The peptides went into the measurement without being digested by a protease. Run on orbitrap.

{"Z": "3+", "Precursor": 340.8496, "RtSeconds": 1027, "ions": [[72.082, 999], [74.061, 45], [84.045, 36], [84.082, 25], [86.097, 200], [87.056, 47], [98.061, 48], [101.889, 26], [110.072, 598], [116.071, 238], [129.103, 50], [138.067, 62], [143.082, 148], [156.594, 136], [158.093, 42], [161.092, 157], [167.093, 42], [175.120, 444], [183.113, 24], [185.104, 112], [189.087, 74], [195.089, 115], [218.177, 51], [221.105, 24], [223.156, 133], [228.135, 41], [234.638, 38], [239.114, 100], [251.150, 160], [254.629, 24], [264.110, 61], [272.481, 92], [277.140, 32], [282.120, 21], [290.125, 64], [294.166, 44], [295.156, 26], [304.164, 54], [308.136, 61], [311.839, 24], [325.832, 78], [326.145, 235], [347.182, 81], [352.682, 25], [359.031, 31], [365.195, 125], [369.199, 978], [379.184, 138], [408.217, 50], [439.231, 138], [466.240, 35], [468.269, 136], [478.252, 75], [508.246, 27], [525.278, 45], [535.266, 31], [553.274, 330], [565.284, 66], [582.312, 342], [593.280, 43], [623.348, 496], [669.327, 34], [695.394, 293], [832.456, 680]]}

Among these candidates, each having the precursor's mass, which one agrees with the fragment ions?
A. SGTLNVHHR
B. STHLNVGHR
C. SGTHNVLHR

B. Matching b and y ions: 2 for A, 14 for B and 2 for C.

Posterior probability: 0.99
Peak annotations: 72.082: immonium V | 369.199: y(3) | 832.456: y(7) | 110.072: immonium H | 175.120: y(1) | 582.312: y(5) | 553.274: b(5) | 695.394: y(6) | 326.145: b(3) | 86.097: immonium L/I | 251.150: HL internal | 161.092: a(2) | 439.231: b(4) | 468.269: y(4) | 156.594: y(2)++ | 223.156: HL-CO internal | 365.195: HLN internal | 195.089: GH internal | 185.104: y(3)++ | 239.114: TH internal | 189.087: b(2) | 565.284: y(5)-NH3 | 308.136: b(3)-H2O | 408.217: y(7)-NH3++ | 87.056: immonium N | 525.278: a(5) | 74.061: immonium T | 294.166: y(2)-H2O | 158.093: y(1)-NH3 | 167.093: GH-CO internal | 228.135: LN internal | 234.638: y(4)++ | 466.240: THLN internal | 277.140: b(5)++ | 535.266: b(5)-H2O | 295.156: y(2)-NH3 | 221.105: TH-H2O internal | 311.839: y(8)+++